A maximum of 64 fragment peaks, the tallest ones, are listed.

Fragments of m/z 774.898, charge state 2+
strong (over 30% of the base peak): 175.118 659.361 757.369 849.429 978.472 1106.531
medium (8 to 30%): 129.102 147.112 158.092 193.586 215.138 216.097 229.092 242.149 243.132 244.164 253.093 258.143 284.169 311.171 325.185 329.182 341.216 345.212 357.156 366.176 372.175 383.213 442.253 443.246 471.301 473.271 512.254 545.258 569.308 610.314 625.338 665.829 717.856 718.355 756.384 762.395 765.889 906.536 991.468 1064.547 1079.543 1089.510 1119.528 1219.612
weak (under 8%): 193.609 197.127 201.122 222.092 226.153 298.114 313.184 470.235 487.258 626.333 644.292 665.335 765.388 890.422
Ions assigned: y1-NH3 158.09 | y1 175.12 | b2 201.12 | internal-LE-CO 215.14 | internal-SQ 216.10 | internal-QL 242.15 | internal-LE 243.13 | b3-H2O 311.17 | b3 329.18 | y3 383.21 | y4 512.25 | y9-NH3 2+ 545.26 | y10 2+ 610.31 | y5 625.34 | y11-H2O 2+ 665.34 | y11-NH3 2+ 665.83 | y12 2+ 717.86 | y12 2+ isotope 718.36 | y6 762.40 | prec-H2O 2+ 765.39 | prec-NH3 2+ 765.89 | y7 849.43 | y8 978.47 | y9-NH3 1089.51 | y9 1106.53 | y10 1219.61
Peptide: LSQLQESHLEAHR with an M+1 precursor (0.90)
Modified residues: none
Molecular formula: C65H106N22O22
Explained intensity: 53%
Backbone bonds with an ion: 11 of 12
Observed mass: 1547.781 Da (M+1 peak)
Stretches of unproven order: A11-H12

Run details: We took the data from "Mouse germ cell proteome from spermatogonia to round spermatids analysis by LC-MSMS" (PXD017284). The sample derives from Mus musculus. Recorded for this sample: material: male germ cells; fraction: fraction 1. Protease: trypsin. Fragmentation by HCD; spectra measured on Q Exactive HF.